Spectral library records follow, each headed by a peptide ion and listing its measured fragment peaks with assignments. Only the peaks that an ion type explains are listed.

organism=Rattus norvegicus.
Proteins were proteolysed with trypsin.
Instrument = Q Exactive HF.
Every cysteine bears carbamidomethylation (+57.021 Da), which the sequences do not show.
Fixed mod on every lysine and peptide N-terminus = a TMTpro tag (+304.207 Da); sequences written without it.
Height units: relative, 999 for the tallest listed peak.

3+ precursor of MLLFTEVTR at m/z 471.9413
112.087=16 = R-NH3 immonium
120.081=999 = F immonium
158.092=41 = y1-NH3
175.119=170 = y1
183.113=24 = VT-H2O internal
201.123=42 = VT internal
203.103=55 = TE-CO internal
221.129=35 = FT-CO internal
231.098=70 = TE internal
231.113=35 = FT-H2O internal
249.123=21 = FT internal
259.140=129 = y2-NH3
276.167=92 = y2
305.215=96 = whole tag
312.155=20 = TEV-H2O internal
330.166=26 = TEV internal
358.209=45 = y3-NH3
360.156=44 = FTE-H2O internal
375.235=299 = y3
378.166=25 = FTE internal
408.260=94 = a1
436.251=870 = b1
486.268=53 = y4-H2O
504.278=362 = y4
521.344=42 = a2
549.339=290 = b2
605.325=203 = y5
662.423=99 = b3
734.383=42 = y6-H2O
752.394=90 = y6
Confidence: very strong, 99%

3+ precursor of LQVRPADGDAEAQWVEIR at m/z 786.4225
158.092=13 = y1-NH3
159.091=48 = W immonium
175.119=76 = y1
271.176=13 = y2-NH3
288.203=103 = y2
305.214=12 = whole tag
417.246=10 = y3
418.298=25 = b1
546.357=38 = b2
645.429=10 = b3
702.393=23 = y5
784.501=37 = b4-NH3
801.526=34 = b4
830.453=15 = y6
901.488=59 = y7
1030.531=17 = y8
1084.643=115 = b7
1256.691=88 = b9
1273.617=171 = y11
1327.730=15 = b10
1388.643=17 = y12
1456.771=64 = b11
1527.810=48 = b12
1556.734=88 = y14
1627.871=29 = a13
1655.866=167 = b13
1695.806=12 = y15-NH3
1813.949=17 = a14
1841.945=42 = b14
1941.014=14 = b15
2053.040=14 = b16-NH3
2070.057=47 = b16
2357.252=999 = parent
Confidence: very strong, 99%

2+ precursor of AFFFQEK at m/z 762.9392
120.081=578 = F immonium
305.214=999 = whole tag
348.257=260 = a1
376.251=659 = b1
451.320=815 = y1
523.320=481 = b2
580.362=357 = y2
642.394=191 = a3
670.389=544 = b3
708.421=362 = y3
789.463=150 = a4
817.456=458 = b4
855.488=376 = y4
945.516=448 = b5
1002.558=295 = y5
1074.560=340 = b6
1149.627=354 = y6
Confidence: very strong, 99%

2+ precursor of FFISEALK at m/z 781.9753
120.081=77 = F immonium
305.214=166 = whole tag
424.288=98 = a1
451.319=333 = y1
452.283=284 = b1
564.404=146 = y2
571.356=64 = a2
635.441=171 = y3
684.440=66 = a3
712.435=228 = b3
764.484=85 = y4
772.971=26 = parent-H2O^2+
799.467=118 = b4
851.515=294 = y5
900.514=39 = a5
910.500=50 = b5-H2O
928.509=212 = b5
964.600=107 = y6
999.547=284 = b6
1111.668=127 = y7
1112.631=144 = b7
1562.944=999 = parent
Confidence: very strong, 99%